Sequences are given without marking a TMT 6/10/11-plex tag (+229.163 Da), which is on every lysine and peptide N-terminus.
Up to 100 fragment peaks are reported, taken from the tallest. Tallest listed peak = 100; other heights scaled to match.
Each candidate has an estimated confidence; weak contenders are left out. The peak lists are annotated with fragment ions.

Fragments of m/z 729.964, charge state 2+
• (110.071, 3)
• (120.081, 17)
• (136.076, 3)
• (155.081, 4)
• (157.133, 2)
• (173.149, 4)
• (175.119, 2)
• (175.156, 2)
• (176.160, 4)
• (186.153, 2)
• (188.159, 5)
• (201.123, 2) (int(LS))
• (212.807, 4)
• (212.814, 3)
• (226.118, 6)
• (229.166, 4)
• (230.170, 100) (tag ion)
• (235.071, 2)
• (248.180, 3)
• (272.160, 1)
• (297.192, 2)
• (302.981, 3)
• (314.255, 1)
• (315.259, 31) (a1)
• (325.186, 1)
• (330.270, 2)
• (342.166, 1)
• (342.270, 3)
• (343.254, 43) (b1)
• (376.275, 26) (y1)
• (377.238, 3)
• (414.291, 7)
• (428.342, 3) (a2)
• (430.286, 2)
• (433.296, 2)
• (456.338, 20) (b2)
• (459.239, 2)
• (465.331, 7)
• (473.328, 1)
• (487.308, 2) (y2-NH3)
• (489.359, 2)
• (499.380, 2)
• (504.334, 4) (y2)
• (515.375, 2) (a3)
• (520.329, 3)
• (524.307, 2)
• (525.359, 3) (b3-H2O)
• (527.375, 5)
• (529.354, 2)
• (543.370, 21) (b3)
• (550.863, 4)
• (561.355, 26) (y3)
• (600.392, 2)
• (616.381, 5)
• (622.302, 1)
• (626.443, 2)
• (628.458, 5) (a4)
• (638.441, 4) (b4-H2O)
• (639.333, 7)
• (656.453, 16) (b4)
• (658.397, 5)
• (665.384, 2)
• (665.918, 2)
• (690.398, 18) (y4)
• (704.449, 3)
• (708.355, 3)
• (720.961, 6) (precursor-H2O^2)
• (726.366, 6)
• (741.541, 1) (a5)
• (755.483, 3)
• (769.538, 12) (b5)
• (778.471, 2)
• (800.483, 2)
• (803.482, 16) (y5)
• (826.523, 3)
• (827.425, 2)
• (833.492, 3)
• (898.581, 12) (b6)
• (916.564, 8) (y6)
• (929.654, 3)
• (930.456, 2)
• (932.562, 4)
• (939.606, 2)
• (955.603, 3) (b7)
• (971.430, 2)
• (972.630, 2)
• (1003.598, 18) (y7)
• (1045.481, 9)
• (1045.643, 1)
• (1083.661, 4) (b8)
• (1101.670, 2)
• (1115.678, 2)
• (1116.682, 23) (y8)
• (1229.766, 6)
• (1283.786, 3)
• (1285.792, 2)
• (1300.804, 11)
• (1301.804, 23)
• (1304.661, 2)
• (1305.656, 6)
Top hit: ILSLLEGQK
ID confidence: 0.99
Alternatives: -
Mods: only the fixed ones | Monoisotopic mass: 1457.9223 Da | Precursor neutral mass: 1457.913 Da | Stretches of unproven order: none

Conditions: Biological source: Equus caballus. Sample details: strain: Warmblood; material: gluteus medius muscle; mixed groups: myofibrillar myopathy and control horses in one TMT10 set; extract: RIPA buffer protein extract, tryptic peptides. Peptides were generated by digestion with trypsin. Mass spectrometer used: Q Exactive HF.